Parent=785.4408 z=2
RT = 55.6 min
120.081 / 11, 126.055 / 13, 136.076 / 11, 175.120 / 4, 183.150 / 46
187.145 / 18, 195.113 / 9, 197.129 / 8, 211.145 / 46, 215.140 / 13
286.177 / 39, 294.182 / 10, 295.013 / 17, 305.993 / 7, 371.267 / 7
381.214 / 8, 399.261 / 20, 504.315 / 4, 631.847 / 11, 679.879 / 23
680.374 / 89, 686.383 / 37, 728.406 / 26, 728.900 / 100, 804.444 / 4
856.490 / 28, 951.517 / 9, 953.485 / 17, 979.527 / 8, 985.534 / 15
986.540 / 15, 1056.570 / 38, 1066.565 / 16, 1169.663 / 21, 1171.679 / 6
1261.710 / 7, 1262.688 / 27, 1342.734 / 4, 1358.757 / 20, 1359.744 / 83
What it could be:
1. IPPPVIMVQN[Deamidated]VSFK	0.60
2. IPPPVIMVQ[Deamidated]NVSFK	0.35
Localization is not certain.
Protein: ATP-binding cassette sub-family F member 2 (ABCF2, Q9UG63)
Residues: 391-404
Organism: Homo sapiens
Observed mass: 1568.867 Da
Fragment ions (best match):
120.081 / 11 imm. F, 126.055 / 13 unassigned, 136.076 / 11 unassigned, 175.120 / 4 unassigned, 183.150 / 46 a2
187.145 / 18 unassigned, 195.113 / 9 int PP, 197.129 / 8 int PV, 211.145 / 46 b2, 215.140 / 13 unassigned
286.177 / 39 unassigned, 294.182 / 10 y2, 295.013 / 17 unassigned, 305.993 / 7 unassigned, 371.267 / 7 unassigned
381.214 / 8 y3, 399.261 / 20 unassigned, 504.315 / 4 b5, 631.847 / 11 y11++, 679.879 / 23 unassigned
680.374 / 89 y12++, 686.383 / 37 unassigned, 728.406 / 26 unassigned, 728.900 / 100 y13++, 804.444 / 4 unassigned
856.490 / 28 unassigned, 951.517 / 9 unassigned, 953.485 / 17 y8, 979.527 / 8 unassigned, 985.534 / 15 unassigned
986.540 / 15 unassigned, 1056.570 / 38 unassigned, 1066.565 / 16 y9, 1169.663 / 21 unassigned, 1171.679 / 6 unassigned
1261.710 / 7 unassigned, 1262.688 / 27 y11, 1342.734 / 4 unassigned, 1358.757 / 20 unassigned, 1359.744 / 83 y12

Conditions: Origin (species): Homo sapiens. Protease: trypsin. The data were collected using HCD fragmentation.